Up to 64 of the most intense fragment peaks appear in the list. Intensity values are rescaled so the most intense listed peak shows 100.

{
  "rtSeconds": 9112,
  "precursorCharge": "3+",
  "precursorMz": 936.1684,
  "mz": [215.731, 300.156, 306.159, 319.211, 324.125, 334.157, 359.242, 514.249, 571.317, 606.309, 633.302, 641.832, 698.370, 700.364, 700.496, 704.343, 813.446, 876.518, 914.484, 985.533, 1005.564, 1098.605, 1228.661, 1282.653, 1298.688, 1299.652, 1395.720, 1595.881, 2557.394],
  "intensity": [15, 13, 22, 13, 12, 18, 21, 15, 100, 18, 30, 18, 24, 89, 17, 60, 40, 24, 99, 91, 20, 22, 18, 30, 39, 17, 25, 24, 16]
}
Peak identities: 359.242 = y3 +ALR | 571.317 = y5 +PD | 700.364 = y6 +E | 813.446 = y7 +L | 914.484 = y8 +T | 985.533 = y9 +A | 1098.605 = y10 +L | 1298.688 = y12 +AE | 1595.881 = y15 +ALL | 334.157 = b2 +FW | 633.302 = b5 +ADL | 704.343 = b6 +A | 1282.653 = b12 | 1395.720 = b13 +L | 1228.661 = y24-NH3++ | 306.159 = a2 | 300.156 = internal-ADL
Best hit: FWADLAPEPLAALLAELATLEPDALR (0.99)
Mods: none; Monoisotopic mass: 2805.4953 Da; Precursor mass error: -4.2 ppm; Bond coverage: 14 of 25; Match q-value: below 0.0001; Order not shown by the fragments: F1-W2, A3-L5, P7-A11, A15-E16, P22-D23, A24-R26

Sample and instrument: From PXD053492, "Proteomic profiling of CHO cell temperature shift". Sample: Cricetulus griseus. The sample: strain: CHO-K1 (monoclonal antibody producing); material: cells; medium: SFM-II; treatment: 37 °C (no shift). Protein cleavage by trypsin. Instrument: Orbitrap Eclipse; fragmentation: HCD.